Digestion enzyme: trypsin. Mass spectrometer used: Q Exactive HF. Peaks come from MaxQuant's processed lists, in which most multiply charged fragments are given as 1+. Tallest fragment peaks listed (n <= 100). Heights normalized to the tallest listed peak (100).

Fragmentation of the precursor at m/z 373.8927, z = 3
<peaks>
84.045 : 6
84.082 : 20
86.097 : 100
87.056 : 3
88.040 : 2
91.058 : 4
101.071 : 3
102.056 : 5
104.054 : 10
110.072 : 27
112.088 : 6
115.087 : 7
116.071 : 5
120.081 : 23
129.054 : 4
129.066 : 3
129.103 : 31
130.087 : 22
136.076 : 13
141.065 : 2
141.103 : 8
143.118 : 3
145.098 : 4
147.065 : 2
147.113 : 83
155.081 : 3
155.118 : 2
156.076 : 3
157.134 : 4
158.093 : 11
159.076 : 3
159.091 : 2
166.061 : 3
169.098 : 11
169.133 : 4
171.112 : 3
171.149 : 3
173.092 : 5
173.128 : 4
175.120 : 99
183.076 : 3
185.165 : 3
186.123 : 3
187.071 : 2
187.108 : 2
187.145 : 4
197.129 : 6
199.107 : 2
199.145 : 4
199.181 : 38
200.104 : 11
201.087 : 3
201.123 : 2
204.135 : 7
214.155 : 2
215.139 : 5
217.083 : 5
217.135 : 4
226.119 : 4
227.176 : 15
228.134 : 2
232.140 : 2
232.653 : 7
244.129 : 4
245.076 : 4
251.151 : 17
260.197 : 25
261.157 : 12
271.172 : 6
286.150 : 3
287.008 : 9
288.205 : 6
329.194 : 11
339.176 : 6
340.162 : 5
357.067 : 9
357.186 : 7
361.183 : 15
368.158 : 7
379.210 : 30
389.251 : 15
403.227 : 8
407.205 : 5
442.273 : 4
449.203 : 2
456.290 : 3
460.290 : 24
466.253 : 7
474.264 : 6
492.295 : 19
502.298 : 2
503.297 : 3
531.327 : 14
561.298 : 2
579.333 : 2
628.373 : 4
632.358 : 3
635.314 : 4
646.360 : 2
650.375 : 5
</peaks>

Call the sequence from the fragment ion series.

Since the precursor at m/z 373.8927 has charge 3+, its neutral mass is 1118.656 Da.

y series | from C-terminus | start H2O + H+ (19.018):
y1 175.120: +156.102 = R
y2 288.205: +113.085 = L/I
y3 389.251: +101.046 = T
y4 460.290: +71.039 = A
y5 531.327: +71.037 = A
y6 628.373: +97.046 = P
Beyond the last y ion, up to the whole peptide (MH+): 491.29 = a gap, not read here

b ions in order from the N-terminus, measured from a proton (1.007):
b2 251.151: +250.144 = a gap that may be H + L/I (this step gives no order)
b3 379.210: +128.059 = Q
b4 492.295: +113.085 = L/I

From these steps alone: <250.144>QLPAATLR. Any L could be I.

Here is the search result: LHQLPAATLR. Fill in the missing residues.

LH weighs 250.143, for the gap of 250.144.
Calculated mass 1118.656 Da; observed 1118.656 Da.

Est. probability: 0.99
Interpreted peaks:
immonium Q-NH3: 84.045
immonium L/I: 86.097
immonium Q: 101.071
immonium H: 110.072
immonium R-NH3: 112.088
y1-NH3+: 158.093
y1+: 175.120
y3-H2O++: 186.123
internal AAT-H2O: 226.119
internal AAT: 244.129
b2+: 251.151
y2+: 288.205
b3+: 379.210
y3+: 389.251
y4-H2O+: 442.273
y4+: 460.290
b4+: 492.295
y5+: 531.327
y6+: 628.373